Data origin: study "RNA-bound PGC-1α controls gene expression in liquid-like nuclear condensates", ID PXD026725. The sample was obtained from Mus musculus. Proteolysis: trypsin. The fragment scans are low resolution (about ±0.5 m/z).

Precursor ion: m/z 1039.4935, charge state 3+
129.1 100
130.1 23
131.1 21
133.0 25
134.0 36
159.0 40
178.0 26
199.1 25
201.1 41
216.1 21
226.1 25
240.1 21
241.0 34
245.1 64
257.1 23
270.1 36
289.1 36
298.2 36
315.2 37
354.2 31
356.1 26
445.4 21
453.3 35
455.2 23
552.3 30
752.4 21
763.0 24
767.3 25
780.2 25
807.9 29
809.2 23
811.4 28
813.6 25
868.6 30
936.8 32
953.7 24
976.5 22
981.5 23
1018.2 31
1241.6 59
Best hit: KWPQQVVQKKPAQETEETSSQESAEED
Confidence in the match: possible
Not ruled out: none
Neutral mass: 3115.459 Da
Assigned peaks:
159.0  Imm-W
315.2  b(2)
134.0  y(1)
1018.2  b(17)²⁺
767.3  b(6)
813.6  b(21)³⁺
953.7  b(16)²⁺
981.5  y(9)
976.5  b(8)-H2O